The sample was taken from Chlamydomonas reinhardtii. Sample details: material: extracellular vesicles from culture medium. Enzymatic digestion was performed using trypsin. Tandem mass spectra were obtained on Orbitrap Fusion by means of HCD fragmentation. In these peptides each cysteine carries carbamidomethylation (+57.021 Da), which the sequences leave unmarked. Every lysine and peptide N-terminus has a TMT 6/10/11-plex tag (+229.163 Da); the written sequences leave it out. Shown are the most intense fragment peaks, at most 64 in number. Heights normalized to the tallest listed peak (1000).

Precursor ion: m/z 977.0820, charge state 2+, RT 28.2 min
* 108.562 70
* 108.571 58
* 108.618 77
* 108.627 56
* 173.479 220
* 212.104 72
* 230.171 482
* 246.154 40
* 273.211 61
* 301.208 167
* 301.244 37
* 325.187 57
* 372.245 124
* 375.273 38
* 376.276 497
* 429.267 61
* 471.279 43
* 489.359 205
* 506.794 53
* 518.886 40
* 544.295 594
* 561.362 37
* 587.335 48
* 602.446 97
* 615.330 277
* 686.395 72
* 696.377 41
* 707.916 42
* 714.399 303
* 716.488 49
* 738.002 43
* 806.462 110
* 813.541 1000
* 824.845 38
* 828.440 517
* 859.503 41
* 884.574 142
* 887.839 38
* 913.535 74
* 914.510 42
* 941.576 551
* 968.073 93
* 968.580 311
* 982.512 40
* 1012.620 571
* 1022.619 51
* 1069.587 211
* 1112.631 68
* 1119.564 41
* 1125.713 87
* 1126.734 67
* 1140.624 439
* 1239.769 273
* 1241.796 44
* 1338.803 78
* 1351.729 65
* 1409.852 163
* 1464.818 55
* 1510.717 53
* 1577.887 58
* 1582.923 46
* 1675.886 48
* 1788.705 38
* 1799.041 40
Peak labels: 376.276 = y_1 +K | 489.359 = y_2 +L | 602.446 = y_3 +L | 716.488 = y_4 +N | 813.541 = y_5 +P | 884.574 = y_6 +A | 1125.713 = y_9 +IAG | 1239.769 = y_10 +N | 301.208 = b_1 +A | 372.245 = b_2 +A | 429.267 = b_3 +G | 544.295 = b_4 +D | 615.330 = b_5 +A | 714.399 = b_6 +V | 828.440 = b_7 +N | 1069.587 = b_10 +IAG | 1140.624 = b_11 +A | 1351.729 = b_13 +PN | 1464.818 = b_14 +L | 1577.887 = b_15 +L | 273.211 = a_1 | 587.335 = a_5 | 1112.631 = a_11 | 968.073 = prec-H2O^2 | 212.104 = PN internal | 325.187 = PNL internal | 230.171 = intact tag
Peptide candidates:
1. AAGDAVNIAGAPNLLK | 99%
Modifications: only the fixed ones
Error: +1.7 ppm
Bond coverage: 13 of 15
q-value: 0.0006
Neutral mass: 1952.149 Da
Specificity: one end was not made by the enzyme
Order taken from the database: I8-G10